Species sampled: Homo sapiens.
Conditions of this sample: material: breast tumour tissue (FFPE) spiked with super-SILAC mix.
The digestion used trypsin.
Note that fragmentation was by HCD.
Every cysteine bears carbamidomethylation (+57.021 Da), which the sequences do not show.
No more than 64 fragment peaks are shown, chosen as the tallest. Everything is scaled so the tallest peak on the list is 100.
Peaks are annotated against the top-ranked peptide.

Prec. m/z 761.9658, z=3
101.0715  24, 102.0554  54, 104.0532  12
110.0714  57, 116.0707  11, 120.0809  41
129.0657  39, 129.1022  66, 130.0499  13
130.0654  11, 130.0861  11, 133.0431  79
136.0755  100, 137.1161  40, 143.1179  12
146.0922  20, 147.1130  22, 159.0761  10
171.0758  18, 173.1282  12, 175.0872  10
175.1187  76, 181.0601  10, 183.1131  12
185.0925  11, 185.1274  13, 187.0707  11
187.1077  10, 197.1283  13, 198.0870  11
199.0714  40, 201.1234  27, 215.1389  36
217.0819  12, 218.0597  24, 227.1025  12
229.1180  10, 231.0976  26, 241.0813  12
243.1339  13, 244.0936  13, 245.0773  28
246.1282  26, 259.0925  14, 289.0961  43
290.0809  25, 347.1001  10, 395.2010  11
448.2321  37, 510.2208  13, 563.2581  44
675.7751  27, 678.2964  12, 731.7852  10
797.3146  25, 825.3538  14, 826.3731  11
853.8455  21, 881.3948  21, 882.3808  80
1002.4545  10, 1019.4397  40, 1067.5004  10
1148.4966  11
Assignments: {"y1 +R": 175.1187, "y3 +CL": 448.2321, "y4 +N(+0.98)": 563.2581, "y5 +D": 678.2964, "y6 +F": 825.3538, "y7 +G": 882.3808, "y8 +H": 1019.4397, "y8++": 510.2208, "y9 +E": 1148.4966, "y11++ +SD": 675.7751, "y13++ +NE": 797.3146, "y14++ +L": 853.8455, "b2 +AG": 129.0657, "b3 +C": 289.0961, "y12-NH3++": 731.7852, "a2": 101.0715, "GCE internal": 347.1001, "imm E": 102.0554, "imm H": 110.0714, "imm F": 120.0809, "imm C(cam)": 133.0431}
Proposed peptide: AGCECLNESDEHGFDN(+0.98)CLR (confidence 0.99)
PTMs: deamidation on N16
Precursor mass error: +5.6 ppm
Matched intensity: 47%
Bond coverage: 13 of 18
Taxon: Homo sapiens
Measured neutral mass: 2282.876 Da